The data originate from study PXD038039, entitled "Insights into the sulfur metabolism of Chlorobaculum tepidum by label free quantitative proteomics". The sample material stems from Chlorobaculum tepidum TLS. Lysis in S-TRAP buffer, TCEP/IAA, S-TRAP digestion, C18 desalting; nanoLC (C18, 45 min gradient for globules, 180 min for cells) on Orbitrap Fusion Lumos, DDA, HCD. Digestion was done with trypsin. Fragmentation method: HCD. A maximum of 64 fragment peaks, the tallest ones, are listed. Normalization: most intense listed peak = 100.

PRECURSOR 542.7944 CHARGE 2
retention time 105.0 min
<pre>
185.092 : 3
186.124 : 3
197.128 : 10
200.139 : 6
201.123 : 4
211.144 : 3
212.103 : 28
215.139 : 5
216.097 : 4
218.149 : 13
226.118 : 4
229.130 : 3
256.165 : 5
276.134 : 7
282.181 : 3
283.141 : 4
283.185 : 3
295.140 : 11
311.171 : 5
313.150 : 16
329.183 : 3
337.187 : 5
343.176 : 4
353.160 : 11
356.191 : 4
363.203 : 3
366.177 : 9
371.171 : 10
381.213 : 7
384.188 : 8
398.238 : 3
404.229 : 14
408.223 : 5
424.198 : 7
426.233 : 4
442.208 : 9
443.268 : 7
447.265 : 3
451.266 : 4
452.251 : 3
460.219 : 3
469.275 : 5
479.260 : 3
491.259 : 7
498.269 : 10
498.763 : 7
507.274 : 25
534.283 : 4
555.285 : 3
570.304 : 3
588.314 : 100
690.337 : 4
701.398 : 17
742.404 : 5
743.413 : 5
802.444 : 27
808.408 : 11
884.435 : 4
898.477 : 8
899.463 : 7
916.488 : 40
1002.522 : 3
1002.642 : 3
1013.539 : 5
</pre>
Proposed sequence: APNTLPSWAK (confidence 99%)
Monoisotopic mass: 1083.5713 Da | Precursor mass error: +2.7 ppm | Share of listed intensity explained: 78% | Neutral mass: 1083.574 Da | Termini: one end was not made by the enzyme | Residues the ladder does not order: A9-K10
Peaks accounted for: PS internal (185.092); TL-H2O internal (197.128); y2-H2O (200.139); y2-NH3 (201.123); LP internal (211.144); PN internal (212.103); TL internal (215.139); NT internal (216.097); y2 (218.149); b3 (283.141); PNT-H2O internal (295.140); NTL-H2O internal (311.171); PNT internal (313.150); NTL internal (329.183); PSW-H2O internal (353.160); a4 (356.191); b4-H2O (366.177); PSW internal (371.171); b4 (384.188); y3 (404.229); PNTL internal (426.233); PSWA internal (442.208); b5-H2O (479.260); y4 (491.259); y9-H2O 2+ (498.269); y9-NH3 2+ (498.763); y9 2+ (507.274); precursor-NH3 2+ (534.283); y5-H2O (570.304); y5 (588.314); y6 (701.398); y7 (802.444); y8-H2O (898.477); y8-NH3 (899.463); y8 (916.488); y9 (1013.539)